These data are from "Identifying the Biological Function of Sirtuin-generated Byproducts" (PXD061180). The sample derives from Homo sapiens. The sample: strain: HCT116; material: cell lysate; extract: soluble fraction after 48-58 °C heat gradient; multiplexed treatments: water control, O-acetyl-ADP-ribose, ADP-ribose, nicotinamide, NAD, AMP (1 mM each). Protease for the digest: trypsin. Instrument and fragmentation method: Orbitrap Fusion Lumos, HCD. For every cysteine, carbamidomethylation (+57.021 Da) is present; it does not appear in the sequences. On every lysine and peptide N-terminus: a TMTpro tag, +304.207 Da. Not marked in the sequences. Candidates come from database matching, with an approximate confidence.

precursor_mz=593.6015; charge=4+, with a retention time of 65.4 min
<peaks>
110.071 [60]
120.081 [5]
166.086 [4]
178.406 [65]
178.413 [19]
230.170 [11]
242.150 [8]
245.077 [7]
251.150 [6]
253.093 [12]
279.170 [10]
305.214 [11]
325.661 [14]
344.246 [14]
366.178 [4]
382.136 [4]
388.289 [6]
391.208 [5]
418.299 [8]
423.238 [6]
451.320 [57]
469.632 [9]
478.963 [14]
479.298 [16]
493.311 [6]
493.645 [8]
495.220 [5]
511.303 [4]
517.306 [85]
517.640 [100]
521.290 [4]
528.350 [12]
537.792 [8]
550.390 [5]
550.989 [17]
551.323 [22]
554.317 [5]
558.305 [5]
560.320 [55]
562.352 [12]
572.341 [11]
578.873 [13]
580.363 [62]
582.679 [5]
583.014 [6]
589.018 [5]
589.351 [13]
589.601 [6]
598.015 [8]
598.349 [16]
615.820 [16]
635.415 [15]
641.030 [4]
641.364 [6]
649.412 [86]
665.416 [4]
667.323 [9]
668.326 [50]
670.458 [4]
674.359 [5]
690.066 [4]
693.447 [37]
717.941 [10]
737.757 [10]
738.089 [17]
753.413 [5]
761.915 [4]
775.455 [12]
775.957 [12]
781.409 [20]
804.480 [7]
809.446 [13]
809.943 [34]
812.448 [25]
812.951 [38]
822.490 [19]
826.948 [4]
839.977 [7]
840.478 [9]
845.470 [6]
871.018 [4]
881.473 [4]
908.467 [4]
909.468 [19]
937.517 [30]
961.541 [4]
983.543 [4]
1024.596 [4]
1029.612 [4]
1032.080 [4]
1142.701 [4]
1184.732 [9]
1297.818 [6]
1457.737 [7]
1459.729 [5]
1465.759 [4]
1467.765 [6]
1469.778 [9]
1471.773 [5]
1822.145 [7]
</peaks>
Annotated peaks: 451.320 -> y1, 580.363 -> y2, 693.447 -> y3, 822.490 -> y4, 937.517 -> y5, 537.792 -> y6^2, 418.299 -> b1, 344.246 -> b3^2, 528.350 -> b7^2, 1184.732 -> b8, 1297.818 -> b9, 649.412 -> b9^2, 717.941 -> b10^2, 478.963 -> b10^3, 775.455 -> b11^2, 517.306 -> b11^3, 839.977 -> b12^2, 560.320 -> b12^3, 598.015 -> b13^3, 641.030 -> b14^3, 562.352 -> y2-H2O, 804.480 -> y4-H2O, 670.458 -> b3-NH3, 589.351 -> p-NH3^4, 245.077 -> internal DE, 251.150 -> internal LH, 253.093 -> internal HD, 366.178 -> internal LHD, 382.136 -> internal HDE, 495.220 -> internal ELHD, 110.071 -> imm. H, 305.214 -> whole tag, 479.298 -> b10^3 iso1, 517.640 -> b11^3 iso1, 589.601 -> p-NH3^4 iso1, 598.349 -> b13^3 iso1, 641.364 -> b14^3 iso1, 775.957 -> b11^2 iso1, 840.478 -> b12^2 iso1
Interpretation: LLRPSLAELHDELEK - secure, 99%
Molecular formula: C94[13C]14H181N23[15N]4O31
Error: +0.0 ppm
Share of listed intensity explained: 57%
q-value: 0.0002
Source protein: Solute carrier family 12 member 2 (SLC12A2, P55011)
Precursor neutral mass: 2370.377 Da